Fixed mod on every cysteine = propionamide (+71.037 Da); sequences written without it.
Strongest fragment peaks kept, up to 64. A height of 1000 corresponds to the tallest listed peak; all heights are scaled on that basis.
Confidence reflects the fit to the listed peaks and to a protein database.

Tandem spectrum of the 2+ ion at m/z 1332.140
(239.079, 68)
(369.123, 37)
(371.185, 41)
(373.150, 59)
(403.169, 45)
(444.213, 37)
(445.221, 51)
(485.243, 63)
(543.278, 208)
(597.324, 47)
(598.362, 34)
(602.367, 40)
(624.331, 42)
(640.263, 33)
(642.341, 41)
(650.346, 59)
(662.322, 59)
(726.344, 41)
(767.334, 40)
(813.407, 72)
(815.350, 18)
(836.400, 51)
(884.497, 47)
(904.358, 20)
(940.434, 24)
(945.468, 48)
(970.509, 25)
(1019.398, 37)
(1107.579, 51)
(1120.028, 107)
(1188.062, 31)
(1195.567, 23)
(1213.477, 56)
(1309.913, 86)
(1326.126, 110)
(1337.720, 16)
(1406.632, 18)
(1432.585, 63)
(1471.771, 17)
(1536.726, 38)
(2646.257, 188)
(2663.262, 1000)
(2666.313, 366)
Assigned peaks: p (2663.262) | b5 (543.278) | y7 (813.407) | b6-18 (624.331) | b6 (642.341) | b4 (444.213)
Top candidate: SELNVVLQNMNQVYSMSSTYIDK
ID confidence: 60%
Also possible: something unlisted 40%
Neutral mass: 2662.265 Da

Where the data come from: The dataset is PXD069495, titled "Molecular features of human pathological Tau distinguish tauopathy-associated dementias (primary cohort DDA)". Sample origin: Homo sapiens. Sample details: material: cerebral cortex; clinical group: Alzheimer disease; extract: sarkosyl-insoluble fraction. Protease for the digest: trypsin. The measurements were made on timsTOF Pro.